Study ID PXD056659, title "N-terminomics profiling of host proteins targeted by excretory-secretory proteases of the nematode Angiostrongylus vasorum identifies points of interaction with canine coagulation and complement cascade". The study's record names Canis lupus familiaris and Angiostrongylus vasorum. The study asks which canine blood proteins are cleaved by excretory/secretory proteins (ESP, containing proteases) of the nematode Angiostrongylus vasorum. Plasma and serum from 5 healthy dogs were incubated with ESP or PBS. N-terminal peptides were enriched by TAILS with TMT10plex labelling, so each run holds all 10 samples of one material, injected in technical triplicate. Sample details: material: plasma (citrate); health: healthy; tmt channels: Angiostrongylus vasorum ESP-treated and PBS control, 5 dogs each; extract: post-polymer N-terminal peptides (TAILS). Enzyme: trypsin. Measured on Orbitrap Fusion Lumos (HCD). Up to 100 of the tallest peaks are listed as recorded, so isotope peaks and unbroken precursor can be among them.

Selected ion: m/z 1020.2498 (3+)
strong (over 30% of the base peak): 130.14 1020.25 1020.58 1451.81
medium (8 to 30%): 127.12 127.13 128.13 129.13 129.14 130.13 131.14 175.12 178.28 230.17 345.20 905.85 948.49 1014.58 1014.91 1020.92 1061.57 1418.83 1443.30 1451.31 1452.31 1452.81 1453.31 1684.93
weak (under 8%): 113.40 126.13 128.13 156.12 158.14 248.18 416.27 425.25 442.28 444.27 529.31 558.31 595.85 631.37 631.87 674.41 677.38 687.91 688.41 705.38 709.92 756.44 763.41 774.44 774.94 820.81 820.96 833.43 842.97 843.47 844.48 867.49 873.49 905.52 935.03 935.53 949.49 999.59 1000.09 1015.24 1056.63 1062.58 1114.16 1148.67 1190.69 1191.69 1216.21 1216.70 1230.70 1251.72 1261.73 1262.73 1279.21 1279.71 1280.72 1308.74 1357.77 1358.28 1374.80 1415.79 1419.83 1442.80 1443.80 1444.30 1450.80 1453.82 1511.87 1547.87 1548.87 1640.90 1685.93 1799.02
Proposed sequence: (+229.16)-N(+0.98)VNFQK(+229.16)AIHEK(+229.16)LGQYASPVAR, confident, 99%
Calculated monoisotopic mass: 3057.7332 Da | Precursor mass error: -1.8 ppm | Cleavages seen: 17 of 20 | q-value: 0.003 | Order not shown by the fragments: G13-Q14, Y15-A16, V19-A20
Fragment assignments: 126.13 is tag reporter | 127.12 is tag reporter | 127.13 is tag reporter | 128.13 is tag reporter | 128.13 is tag reporter | 129.13 is tag reporter | 129.14 is tag reporter | 130.13 is tag reporter | 130.14 is tag reporter | 131.14 is tag reporter | 175.12 is y(1) | 230.17 is whole tag | 345.20 is b(1) | 416.27 is a(2) | 425.25 is y(4)-NH3 | 442.28 is y(4) | 444.27 is b(2) | 529.31 is y(5) | 558.31 is b(3) | 595.85 is b(6)++ | 631.37 is b(7)++ | 631.87 is b(7)++ isotope | 677.38 is a(4) | 687.91 is b(8)++ | 688.41 is b(8)++ isotope | 705.38 is b(4) | 709.92 is y(11)++ | 756.44 is b(9)++ | 763.41 is y(7) | 774.44 is y(12)++ | 774.94 is y(12)++ isotope | 820.96 is b(10)++ | 833.43 is b(5) | 842.97 is y(13)++ | 843.47 is y(13)++ isotope | 905.52 is y(20)+++ | 905.85 is y(20)+++ isotope | 935.03 is y(15)++ | 935.53 is y(15)++ isotope | 948.49 is y(9) | 949.49 is y(9) isotope | 999.59 is b(11)++ | 1000.09 is b(11)++ isotope | 1014.58 is parent-NH3+++ | 1014.91 is parent-NH3+++ isotope | 1015.24 is parent-NH3+++ 2nd isotope | 1020.25 is parent+++ | 1020.58 is parent+++ isotope | 1020.92 is parent+++ 2nd isotope | 1061.57 is y(10) | 1062.58 is y(10) isotope | 1148.67 is b(14)++ | 1190.69 is b(6) | 1191.69 is b(6) isotope | 1261.73 is b(7) | 1262.73 is b(7) isotope | 1357.77 is b(18)++ | 1358.28 is b(18)++ isotope | 1374.80 is b(8) | 1418.83 is y(11) | 1419.83 is y(11) isotope | 1511.87 is b(9) | 1547.87 is y(12) | 1548.87 is y(12) isotope | 1640.90 is b(10) | 1684.93 is y(13) | 1685.93 is y(13) isotope